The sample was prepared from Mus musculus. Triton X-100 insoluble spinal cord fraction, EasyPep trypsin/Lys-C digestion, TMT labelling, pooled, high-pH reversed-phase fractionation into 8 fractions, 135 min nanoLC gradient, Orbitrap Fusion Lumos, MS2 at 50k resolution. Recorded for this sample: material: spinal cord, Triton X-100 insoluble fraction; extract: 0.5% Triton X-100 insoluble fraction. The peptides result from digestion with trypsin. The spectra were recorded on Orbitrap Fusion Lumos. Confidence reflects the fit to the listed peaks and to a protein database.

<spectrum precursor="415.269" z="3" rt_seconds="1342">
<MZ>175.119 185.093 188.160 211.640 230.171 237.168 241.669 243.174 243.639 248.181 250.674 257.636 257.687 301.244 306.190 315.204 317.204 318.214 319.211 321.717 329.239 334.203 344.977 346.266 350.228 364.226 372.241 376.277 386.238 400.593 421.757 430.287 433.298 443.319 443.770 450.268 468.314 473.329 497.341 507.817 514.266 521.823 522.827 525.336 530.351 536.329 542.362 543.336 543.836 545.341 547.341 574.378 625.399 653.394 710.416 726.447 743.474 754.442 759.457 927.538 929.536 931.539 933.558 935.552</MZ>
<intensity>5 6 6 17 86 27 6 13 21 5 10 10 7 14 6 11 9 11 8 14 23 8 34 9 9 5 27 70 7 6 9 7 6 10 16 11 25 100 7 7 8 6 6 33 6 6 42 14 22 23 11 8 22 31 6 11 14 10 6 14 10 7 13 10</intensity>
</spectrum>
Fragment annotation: 230.171 [intact tag], 237.168 [y(2) 2+], 243.174 [b(2) 2+], 301.244 [a(1)], 329.239 [b(1)], 376.277 [y(1)], 386.238 [b(5) 2+], 468.314 [b(2)-NH3], 473.329 [y(2)], 525.336 [b(3)-NH3], 542.362 [b(3)], 574.378 [y(3)], 653.394 [b(4)-NH3], 754.442 [b(5)-NH3], 759.457 [y(5)]
Candidate: [TMT6plex]-VRGQTPK[TMT6plex]
Probability: 99%
Modifications: a TMT 6/10/11-plex tag on the N-terminus and a TMT 6/10/11-plex tag on K7
Chemical formula: C49[13C]8H100N14[15N]2O14
Monoisotopic mass: 1242.7814 Da
Explained intensity: 48%
Bond coverage: 6 of 6
Protein: Ubiquitin-like FUBI-ribosomal protein eS30 fusion protein (Fau, P62862)
Species: Mus musculus